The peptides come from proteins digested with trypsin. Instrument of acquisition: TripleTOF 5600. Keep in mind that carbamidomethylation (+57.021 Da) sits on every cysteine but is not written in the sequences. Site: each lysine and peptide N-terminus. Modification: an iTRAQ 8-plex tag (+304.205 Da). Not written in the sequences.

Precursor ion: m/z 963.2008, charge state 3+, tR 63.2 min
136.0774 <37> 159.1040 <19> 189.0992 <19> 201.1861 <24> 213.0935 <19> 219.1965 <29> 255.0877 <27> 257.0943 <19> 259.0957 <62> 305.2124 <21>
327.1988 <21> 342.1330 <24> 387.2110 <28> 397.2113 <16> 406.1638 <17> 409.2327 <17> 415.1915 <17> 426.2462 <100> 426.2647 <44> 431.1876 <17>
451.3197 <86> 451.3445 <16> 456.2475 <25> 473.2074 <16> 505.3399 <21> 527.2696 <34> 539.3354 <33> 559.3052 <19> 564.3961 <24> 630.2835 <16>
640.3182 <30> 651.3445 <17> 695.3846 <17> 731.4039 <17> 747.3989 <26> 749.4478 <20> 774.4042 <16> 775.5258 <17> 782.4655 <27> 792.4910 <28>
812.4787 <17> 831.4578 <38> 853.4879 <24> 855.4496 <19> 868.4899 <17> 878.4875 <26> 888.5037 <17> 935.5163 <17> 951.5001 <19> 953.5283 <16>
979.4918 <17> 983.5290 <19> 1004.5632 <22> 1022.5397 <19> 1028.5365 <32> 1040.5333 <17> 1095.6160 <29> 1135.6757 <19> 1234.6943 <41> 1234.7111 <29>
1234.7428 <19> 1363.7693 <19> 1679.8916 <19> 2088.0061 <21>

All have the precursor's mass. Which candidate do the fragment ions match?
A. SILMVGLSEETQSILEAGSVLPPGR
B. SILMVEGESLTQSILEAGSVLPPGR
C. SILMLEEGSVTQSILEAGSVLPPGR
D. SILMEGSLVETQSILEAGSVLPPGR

SILMEGSLVETQSILEAGSVLPPGR, candidate D. A count of matched b and y ions gives 9 for A, 8 for B, 8 for C and 12 for D.

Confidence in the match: high
What each peak is: {"y4": 426.2462, "y5 +L": 539.3354, "y8 +GSV": 782.4655, "y9 +A": 853.4879, "y11 +LE": 1095.6160, "b4": 749.4478, "b5 +E": 878.4875, "b6 +G": 935.5163, "b7 +S": 1022.5397, "b9 +LV": 1234.6943, "b10 +E": 1363.7693, "b13 +TQS": 1679.8916, "intact tag": 305.2124}